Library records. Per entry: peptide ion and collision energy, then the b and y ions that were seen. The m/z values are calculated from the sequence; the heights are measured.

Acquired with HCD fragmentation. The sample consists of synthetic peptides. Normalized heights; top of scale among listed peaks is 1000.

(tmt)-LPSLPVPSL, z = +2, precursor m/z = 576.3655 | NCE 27
    pico 219.134 intens. 50 [y2]
    pico 316.187 intens. 1000 [y3]
    pico 343.254 intens. 60 [b1]
    pico 512.308 intens. 30 [y5]
    pico 527.339 intens. 10 [b3]
    pico 640.423 intens. 200 [b4]
    pico 737.476 intens. 20 [b5]
    pico 836.544 intens. 800 [b6]

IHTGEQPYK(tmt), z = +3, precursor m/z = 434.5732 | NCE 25
    pico 251.150 intens. 220 [b2]
    pico 269.635 intens. 90 [b5++]
    pico 270.173 intens. 30 [y2++]
    pico 318.700 intens. 860 [y3++]
    pico 333.664 intens. 130 [b6++]
    pico 352.198 intens. 70 [b3]
    pico 376.276 intens. 1000 [y1]
    pico 382.190 intens. 30 [b7++]
    pico 409.219 intens. 50 [b4]
    pico 538.262 intens. 320 [b5]
    pico 539.339 intens. 610 [y2]
    pico 636.392 intens. 760 [y3]
    pico 666.321 intens. 570 [b6]

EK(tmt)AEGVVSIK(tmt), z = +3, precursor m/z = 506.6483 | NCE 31
    pico 245.184 intens. 20 [y2++]
    pico 288.700 intens. 10 [y3++]
    pico 338.234 intens. 20 [y4++]
    pico 344.197 intens. 10 [b4++]
    pico 372.708 intens. 50 [b5++]
    pico 376.276 intens. 560 [y1]
    pico 422.242 intens. 80 [b6++]
    pico 471.777 intens. 20 [b7++]
    pico 487.308 intens. 150 [b2]
    pico 489.360 intens. 330 [y2]
    pico 515.293 intens. 30 [b8++]
    pico 558.345 intens. 100 [b3]
    pico 576.392 intens. 1000 [y3]
    pico 675.460 intens. 480 [y4]
    pico 687.387 intens. 110 [b4]
    pico 744.409 intens. 250 [b5]
    pico 774.529 intens. 10 [y5]
    pico 831.550 intens. 40 [y6]
    pico 843.477 intens. 320 [b6]
    pico 942.546 intens. 40 [b7]
    pico 1029.578 intens. 10 [b8]